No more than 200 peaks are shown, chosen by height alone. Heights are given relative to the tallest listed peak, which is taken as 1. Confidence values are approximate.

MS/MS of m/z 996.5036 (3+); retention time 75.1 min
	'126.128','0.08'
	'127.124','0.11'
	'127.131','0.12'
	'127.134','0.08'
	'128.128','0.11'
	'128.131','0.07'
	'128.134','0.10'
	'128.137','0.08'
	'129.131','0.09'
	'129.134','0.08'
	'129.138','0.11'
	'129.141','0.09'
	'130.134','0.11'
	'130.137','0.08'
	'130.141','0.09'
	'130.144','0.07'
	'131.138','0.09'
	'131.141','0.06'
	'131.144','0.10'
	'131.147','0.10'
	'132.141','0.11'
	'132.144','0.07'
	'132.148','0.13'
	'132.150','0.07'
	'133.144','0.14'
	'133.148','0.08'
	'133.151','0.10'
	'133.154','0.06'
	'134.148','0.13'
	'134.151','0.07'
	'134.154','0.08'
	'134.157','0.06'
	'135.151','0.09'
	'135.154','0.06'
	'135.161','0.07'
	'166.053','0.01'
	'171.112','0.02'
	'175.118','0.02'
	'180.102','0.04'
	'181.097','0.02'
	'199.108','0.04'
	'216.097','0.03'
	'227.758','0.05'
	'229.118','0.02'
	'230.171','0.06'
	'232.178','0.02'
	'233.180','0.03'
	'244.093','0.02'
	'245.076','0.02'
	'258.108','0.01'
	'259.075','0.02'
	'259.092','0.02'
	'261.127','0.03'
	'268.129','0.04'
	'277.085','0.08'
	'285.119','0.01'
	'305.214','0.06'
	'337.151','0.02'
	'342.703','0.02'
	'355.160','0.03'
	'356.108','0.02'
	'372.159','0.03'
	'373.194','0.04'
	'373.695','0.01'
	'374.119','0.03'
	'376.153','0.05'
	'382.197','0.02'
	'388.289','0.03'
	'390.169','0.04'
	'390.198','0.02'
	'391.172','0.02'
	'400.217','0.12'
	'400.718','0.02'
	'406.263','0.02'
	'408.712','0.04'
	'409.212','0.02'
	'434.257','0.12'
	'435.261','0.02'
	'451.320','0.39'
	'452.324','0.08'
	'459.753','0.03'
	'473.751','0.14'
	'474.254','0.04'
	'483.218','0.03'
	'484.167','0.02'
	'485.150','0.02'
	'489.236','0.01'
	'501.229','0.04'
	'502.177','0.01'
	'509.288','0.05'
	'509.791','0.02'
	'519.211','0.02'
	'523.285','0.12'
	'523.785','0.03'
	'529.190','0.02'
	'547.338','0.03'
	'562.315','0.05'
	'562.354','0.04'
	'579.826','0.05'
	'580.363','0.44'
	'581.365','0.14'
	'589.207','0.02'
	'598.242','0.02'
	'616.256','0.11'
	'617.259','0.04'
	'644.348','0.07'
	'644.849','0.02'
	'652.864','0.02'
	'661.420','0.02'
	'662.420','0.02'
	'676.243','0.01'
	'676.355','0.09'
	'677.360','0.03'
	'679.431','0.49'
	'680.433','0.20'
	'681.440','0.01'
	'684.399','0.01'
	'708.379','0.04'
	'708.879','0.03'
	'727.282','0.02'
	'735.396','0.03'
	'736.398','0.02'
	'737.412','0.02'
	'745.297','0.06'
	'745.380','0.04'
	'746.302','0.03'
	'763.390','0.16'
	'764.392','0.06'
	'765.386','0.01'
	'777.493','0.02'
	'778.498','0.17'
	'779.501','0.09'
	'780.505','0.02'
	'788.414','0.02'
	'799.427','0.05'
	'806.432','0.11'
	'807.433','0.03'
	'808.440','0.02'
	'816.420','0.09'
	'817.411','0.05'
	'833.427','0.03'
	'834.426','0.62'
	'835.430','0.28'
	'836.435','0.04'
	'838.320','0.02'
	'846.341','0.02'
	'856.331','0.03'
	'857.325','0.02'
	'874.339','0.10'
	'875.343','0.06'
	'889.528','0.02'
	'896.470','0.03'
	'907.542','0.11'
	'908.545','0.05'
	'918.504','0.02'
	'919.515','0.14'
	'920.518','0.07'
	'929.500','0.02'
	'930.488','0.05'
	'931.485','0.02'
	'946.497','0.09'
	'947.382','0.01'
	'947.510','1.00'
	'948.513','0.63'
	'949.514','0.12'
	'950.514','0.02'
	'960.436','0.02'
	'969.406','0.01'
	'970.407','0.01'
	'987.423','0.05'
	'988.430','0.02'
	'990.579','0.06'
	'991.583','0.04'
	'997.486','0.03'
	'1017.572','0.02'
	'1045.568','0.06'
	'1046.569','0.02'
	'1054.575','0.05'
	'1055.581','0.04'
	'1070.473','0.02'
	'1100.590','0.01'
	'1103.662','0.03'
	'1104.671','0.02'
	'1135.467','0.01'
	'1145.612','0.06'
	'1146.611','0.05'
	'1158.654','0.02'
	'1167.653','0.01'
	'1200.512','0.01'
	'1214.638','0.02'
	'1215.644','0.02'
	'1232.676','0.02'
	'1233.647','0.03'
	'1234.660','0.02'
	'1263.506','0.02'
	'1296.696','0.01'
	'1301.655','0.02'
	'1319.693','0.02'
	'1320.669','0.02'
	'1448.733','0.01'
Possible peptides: {"[+304.2071]-EQNSALPTSSQDEELM[+15.9949]EVVEK[+304.2071]": "99%"}
Modified residues: a TMTpro tag on the N-terminus, oxidation on M16 and a TMTpro tag on K21
Elemental formula: C113[13C]14H209N27[15N]4O48S
Explained intensity: 80%
Source protein: Serine/arginine repetitive matrix protein 2 (SRRM2, Q9UQ35)
Position in protein: 1224-1244
Protein's organism: Homo sapiens
Assignments: b6 at 947.510 | b6+i at 948.513 | b5 at 834.426 | y3 at 679.431 | y2 at 580.363 | y1 at 451.320 | b5+i at 835.430 | y3+i at 680.433 | y4 at 778.498 | b4 at 763.390 | y2+i at 581.365 | reporter ion at 133.144 | a6 at 919.515 | reporter ion at 132.148 | reporter ion at 134.148 | reporter ion at 127.131 | b1 at 434.257 | b6+2i at 949.514 | y5 at 907.542 | reporter ion at 127.124 | reporter ion at 132.141 | reporter ion at 129.138 | reporter ion at 128.128 | internal-PTSSQD at 616.256 | reporter ion at 130.134 | a5 at 806.432 | reporter ion at 131.144 | reporter ion at 133.151 | reporter ion at 128.134 | reporter ion at 131.147 | reporter ion at 135.151 | reporter ion at 129.141 | reporter ion at 131.138 | y4+i at 779.501 | reporter ion at 129.131 | b5-H2O at 816.420 | b3 at 676.355 | reporter ion at 130.141 | y1+i at 452.324 | reporter ion at 128.137 | reporter ion at 129.134 | internal-M[+15.9949]E at 277.085 | reporter ion at 126.128 | reporter ion at 134.154 | reporter ion at 133.148 | reporter ion at 130.137 | reporter ion at 127.134 | reporter ion at 128.131 | reporter ion at 130.144 | reporter ion at 134.151 | reporter ion at 132.150 | a6+i at 920.518 | reporter ion at 132.144 | reporter ion at 135.161 | b8 at 1145.612 | reporter ion at 135.154 | y6-CH4SO at 990.579 | reporter ion at 133.154 | reporter ion at 131.141 | reporter ion at 134.157 | b4+i at 764.392 | whole tag at 305.214 | y5+i at 908.545 | internal-M[+15.9949]EV at 376.153 | b2 at 562.315 | b6-NH3 at 930.488 | b8+i at 1146.611 | y6 at 1054.575 | b5+2i at 836.435 | y2-H2O at 562.354 | internal-PT at 199.108 | y6-CH4SO+i at 991.583 | internal-PTSSQD+i at 617.259 | y6+i at 1055.581 | internal-PTSSQ at 501.229 | b4-H2O at 745.380 | internal-ELM[+15.9949] at 390.169 | internal-LM[+15.9949] at 261.127 | a5+i at 807.433 | internal-DEE at 374.119 | y7-CH4SO at 1103.662 | internal-ELM[+15.9949]-H2O at 372.159 | internal-SQ at 216.097 | a4 at 735.396 | b3+i at 677.360 | y5-H2O at 889.528 | b1+i at 435.261 | b6-H2O at 929.500 | y7-CH4SO+i at 1104.671 | internal-DEE-H2O at 356.108 | internal-PT-H2O at 181.097 | b6-NH3+i at 931.485 | internal-M[+15.9949]E-H2O at 259.075 | internal-DE at 245.076 | y4+2i at 780.505 | internal-EE at 259.092 | y3-H2O at 661.420 | b9-H2O at 1214.638 | internal-ELM[+15.9949]+i at 391.172 | internal-PT-CO at 171.112 | internal-EELM[+15.9949] at 519.211 | b10-H2O at 1301.655 | internal-EV at 229.118 | a5+2i at 808.440 | b9-H2O+i at 1215.644 | a4+i at 736.398 | internal-QD at 244.093 | a1 at 406.263 | b6+3i at 950.514 | internal-QDEE at 502.177 | internal-LM[+15.9949]EV at 489.236 | y8 at 1296.696 | y3+2i at 681.440 | y7 at 1167.653

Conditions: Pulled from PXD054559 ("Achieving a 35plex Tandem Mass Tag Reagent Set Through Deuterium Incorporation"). The material is from Homo sapiens. Proteolysis: trypsin. For these spectra the fragmentation method was HCD.